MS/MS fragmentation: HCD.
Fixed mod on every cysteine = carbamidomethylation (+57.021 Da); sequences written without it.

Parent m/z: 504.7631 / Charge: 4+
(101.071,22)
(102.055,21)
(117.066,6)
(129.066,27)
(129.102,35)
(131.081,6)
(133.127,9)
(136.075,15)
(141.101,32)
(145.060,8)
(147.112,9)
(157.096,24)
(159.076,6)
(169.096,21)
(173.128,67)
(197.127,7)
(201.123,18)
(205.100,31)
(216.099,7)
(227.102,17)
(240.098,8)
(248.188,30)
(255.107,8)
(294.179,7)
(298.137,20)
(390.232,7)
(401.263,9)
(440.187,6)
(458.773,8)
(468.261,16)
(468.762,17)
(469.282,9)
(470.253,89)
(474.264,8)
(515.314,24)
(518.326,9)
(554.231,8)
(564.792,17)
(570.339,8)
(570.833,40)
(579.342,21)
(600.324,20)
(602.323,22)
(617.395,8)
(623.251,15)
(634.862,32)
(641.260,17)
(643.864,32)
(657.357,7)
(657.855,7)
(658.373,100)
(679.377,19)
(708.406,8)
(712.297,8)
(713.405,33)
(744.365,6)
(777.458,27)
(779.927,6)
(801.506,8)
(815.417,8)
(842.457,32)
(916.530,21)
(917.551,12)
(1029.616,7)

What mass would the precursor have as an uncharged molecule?
Mass (neutral) 2015.023 Da, computed as (m/z − 1.00728) × 4.

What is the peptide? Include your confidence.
{"AGSGAGGGGSAEQLDALVKKDK": 0.99}

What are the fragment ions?
101.071 (a2) | 102.055 (E immonium) | 129.066 (b2) | 129.102 (y1-18) | 147.112 (y1) | 216.099 (b3) | 255.107 (b4-18) | 390.232 (y3) | 401.263 (y7(2+)) | 440.187 (b7-18) | 458.773 (y8(2+)) | 515.314 (y9(2+)) | 518.326 (y4) | 554.231 (b9-18) | 570.339 (y10-18(2+)) | 570.833 (y10-17(2+)) | 579.342 (y10(2+)) | 617.395 (y5) | 634.862 (y11-18(2+)) | 641.260 (b10-18) | 643.864 (y11(2+)) | 679.377 (y12(2+)) | 712.297 (b11-18) | 779.927 (y15(2+)) | 801.506 (y7) | 916.530 (y8) | 1029.616 (y9)

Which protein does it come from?
Glutaredoxin-related protein 5, mitochondrial (GLRX5, Q86SX6), residues 32 to 53.

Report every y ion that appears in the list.
y1, y3, y4, y5, y7, y8, y9, y10, y11, y12 and y15.

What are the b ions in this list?
b2 and b3.

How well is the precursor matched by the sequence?
The m/z should be 504.7644 in theory, so the error is -2.5 ppm.